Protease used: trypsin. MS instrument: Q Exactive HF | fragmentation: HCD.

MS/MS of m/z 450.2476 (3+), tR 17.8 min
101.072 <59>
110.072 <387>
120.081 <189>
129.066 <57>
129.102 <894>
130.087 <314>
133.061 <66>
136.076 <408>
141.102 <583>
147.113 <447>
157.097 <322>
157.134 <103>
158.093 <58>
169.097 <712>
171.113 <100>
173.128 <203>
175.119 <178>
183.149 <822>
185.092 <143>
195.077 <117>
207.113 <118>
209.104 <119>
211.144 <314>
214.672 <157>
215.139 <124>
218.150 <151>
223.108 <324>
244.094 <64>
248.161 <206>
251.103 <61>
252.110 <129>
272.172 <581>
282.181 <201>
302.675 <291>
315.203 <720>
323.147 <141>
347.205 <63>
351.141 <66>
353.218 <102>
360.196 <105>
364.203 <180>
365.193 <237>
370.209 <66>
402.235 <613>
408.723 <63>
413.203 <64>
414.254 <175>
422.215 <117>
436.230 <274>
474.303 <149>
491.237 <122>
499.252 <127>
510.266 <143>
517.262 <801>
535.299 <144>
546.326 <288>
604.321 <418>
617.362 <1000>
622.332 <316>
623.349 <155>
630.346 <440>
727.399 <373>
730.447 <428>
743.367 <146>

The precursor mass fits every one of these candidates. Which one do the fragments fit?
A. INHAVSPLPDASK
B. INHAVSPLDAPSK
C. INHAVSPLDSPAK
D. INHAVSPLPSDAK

Answer: C
Matched b and y ions per candidate: 10 for A, 11 for B, 13 for C and 11 for D.

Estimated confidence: 0.99
Peak identities: [(110.072, "immonium H"), (129.102, "y1-H2O"), (130.087, "y1-NH3"), (147.113, "y1"), (218.150, "y2"), (315.203, "y3"), (323.147, "NHA internal"), (360.196, "b7++"), (364.203, "y7++"), (365.193, "b3"), (402.235, "y4"), (413.203, "SPLD internal"), (422.215, "NHAV internal"), (436.230, "b4"), (499.252, "y5-H2O"), (517.262, "y5"), (535.299, "b5"), (604.321, "b6-H2O"), (622.332, "b6"), (630.346, "y6"), (727.399, "y7")]